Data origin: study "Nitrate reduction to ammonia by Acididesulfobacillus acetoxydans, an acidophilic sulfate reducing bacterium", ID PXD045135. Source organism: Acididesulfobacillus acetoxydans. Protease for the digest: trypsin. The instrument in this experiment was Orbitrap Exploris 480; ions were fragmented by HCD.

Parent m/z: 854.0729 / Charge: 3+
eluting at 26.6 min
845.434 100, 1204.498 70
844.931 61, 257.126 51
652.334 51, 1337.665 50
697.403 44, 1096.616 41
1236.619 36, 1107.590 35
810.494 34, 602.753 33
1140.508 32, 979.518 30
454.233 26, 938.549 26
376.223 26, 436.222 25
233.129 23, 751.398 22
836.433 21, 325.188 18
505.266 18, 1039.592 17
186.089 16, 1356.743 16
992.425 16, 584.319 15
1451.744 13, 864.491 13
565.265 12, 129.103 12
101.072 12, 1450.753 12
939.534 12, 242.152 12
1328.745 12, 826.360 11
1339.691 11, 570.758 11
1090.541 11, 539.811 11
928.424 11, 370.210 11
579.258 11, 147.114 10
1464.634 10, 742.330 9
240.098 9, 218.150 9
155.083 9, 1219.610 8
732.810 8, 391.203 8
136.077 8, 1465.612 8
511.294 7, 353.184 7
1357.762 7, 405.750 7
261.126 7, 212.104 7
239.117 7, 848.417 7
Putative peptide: RLDQALLQTGPYPDSYYQEM(+15.99)R, highly likely
Precursor mass error: -3.7 ppm
Bonds covered: 10 of 20
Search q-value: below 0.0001
Precursor neutral mass: 2559.197 Da
Order not shown by the fragments: R1-A5, P11-Y12, P13-D14, S15-Y16, Q18-R21
Peak annotations:
m/z 101.072: immonium Q
m/z 136.077: immonium Y
m/z 405.750: b7 2+
m/z 511.294: b9-H2O 2+
m/z 539.811: b10-H2O 2+
m/z 570.758: y9-CH4SO 2+
m/z 579.258: y4
m/z 584.319: b5
m/z 602.753: y9 2+
m/z 697.403: b6
m/z 732.810: y11 2+
m/z 742.330: y5
m/z 810.494: b7
m/z 848.417: precursor-NH3 3+
m/z 928.424: y7-CH4SO
m/z 938.549: b8
m/z 992.425: y7
m/z 1039.592: b9
m/z 1096.616: b10
m/z 1140.508: y9-CH4SO
m/z 1204.498: y9
m/z 1328.745: a12
m/z 1339.691: b12-NH3
m/z 1356.743: b12
m/z 1464.634: y11
Likely co-fragmented peptide: QGALTEQDLVFEGTAK [z=2] - y1 147.114, b2 186.089, y2 218.150, b3 257.126, b4 370.210, y4 376.223, y5 505.266, y6 652.334, y7 751.398, y8 864.491, y9 979.518, y11 1236.619, y12 1337.665, y13 1450.753